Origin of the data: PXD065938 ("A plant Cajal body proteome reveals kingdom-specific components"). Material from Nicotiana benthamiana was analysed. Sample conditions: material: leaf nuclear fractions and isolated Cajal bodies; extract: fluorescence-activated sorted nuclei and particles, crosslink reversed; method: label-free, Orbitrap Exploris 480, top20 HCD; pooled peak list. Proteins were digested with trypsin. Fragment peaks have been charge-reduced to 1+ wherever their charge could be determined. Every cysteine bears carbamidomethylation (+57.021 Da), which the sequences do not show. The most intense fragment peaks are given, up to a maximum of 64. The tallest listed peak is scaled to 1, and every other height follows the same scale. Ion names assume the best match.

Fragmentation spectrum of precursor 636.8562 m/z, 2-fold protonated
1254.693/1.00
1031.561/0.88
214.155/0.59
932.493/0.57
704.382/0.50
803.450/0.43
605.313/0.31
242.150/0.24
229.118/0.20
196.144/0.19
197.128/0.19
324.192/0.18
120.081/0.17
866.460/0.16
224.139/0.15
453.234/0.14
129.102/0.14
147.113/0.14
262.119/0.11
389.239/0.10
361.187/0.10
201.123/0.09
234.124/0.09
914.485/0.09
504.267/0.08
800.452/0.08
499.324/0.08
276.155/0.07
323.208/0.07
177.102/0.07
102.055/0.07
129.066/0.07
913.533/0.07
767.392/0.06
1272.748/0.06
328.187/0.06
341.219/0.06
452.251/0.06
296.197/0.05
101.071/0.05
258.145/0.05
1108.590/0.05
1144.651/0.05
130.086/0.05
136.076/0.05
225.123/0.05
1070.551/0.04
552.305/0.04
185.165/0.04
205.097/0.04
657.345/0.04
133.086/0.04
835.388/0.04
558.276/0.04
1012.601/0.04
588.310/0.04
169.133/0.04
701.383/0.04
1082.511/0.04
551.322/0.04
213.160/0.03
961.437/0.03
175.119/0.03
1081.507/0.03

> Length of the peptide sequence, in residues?
11 residues in total.

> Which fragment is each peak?
1031.561 = y9, 214.155 = a2, 932.493 = y8, 704.382 = y6, 803.450 = y7, 605.313 = y5, 242.150 = b2, 229.118 = int(VE), 324.192 = b3-NH3, 866.460 = b8-H2O, 224.139 = b2-H2O, 453.234 = b4-NH3, 129.102 = y1-H2O, 147.113 = y1, 389.239 = y3, 201.123 = int(VT), 914.485 = y8-H2O, 504.267 = y4, 276.155 = y2, 323.208 = b3-H2O, 102.055 = E immonium, 328.187 = int(VEV), 341.219 = b3, 452.251 = b4-H2O, 101.071 = a1, 258.145 = y2-H2O, 1108.590 = b10-H2O, 1144.651 = y10, 130.086 = y1-NH3, 225.123 = b2-NH3, 552.305 = b5-NH3, 185.165 = int(IV-CO), 551.322 = b5-H2O, 213.160 = int(IV)

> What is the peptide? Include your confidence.
QIVEVVTDLEK - 0.99

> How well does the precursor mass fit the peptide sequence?
From the calculated m/z, 636.8559, an error of +0.4 ppm follows.

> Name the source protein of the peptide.
RNA helicase (LOC104220302, A0A1U7W487, Nicotiana sylvestris), residues 449 to 459; the same sequence is also encoded elsewhere (other genes: 2).

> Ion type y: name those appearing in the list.
y1, y2, y3, y4, y5, y6, y7, y8, y9 and y10.